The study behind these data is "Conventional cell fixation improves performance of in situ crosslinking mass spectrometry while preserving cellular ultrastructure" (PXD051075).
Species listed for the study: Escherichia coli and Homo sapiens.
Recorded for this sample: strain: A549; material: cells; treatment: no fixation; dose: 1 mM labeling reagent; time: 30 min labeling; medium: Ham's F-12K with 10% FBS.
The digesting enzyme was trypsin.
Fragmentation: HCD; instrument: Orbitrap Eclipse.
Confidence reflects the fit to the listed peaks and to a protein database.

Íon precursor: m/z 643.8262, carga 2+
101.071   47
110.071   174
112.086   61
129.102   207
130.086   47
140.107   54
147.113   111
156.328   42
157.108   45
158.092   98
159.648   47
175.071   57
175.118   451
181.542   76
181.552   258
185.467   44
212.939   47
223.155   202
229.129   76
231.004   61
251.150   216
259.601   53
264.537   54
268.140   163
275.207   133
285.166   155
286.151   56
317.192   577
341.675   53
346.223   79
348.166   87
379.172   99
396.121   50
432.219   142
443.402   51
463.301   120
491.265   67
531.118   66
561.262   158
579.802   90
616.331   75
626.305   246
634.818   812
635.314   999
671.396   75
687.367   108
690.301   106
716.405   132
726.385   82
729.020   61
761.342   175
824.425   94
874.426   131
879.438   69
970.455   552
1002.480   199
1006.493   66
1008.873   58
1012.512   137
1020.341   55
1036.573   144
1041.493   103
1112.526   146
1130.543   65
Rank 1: QRQLAEEDAAR [99%]
Chemical formula: C51H87N19O20
Precursor error: +0.3 ppm
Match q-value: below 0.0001
Protein match: Plectin (PLEC, Q15149)
Observed mass: 1285.638 Da
Identified fragments: y1 = 175.12, y3 = 317.19, y4 = 432.22, y5 = 561.26, y6 = 690.30, y7 = 761.34, y8 = 874.43, y9 = 1002.48, b2 = 285.17, b6 = 726.39, b8 = 970.46, b9 = 1041.49, b10 = 1112.53, y1-H2O = 157.11, y1-NH3 = 158.09, y2-NH3 = 229.13, b2-NH3 = 268.14, a1 = 101.07, prec-H2O^2 = 634.82, prec-NH3^2 = 635.31, immonium R-NH3 = 112.09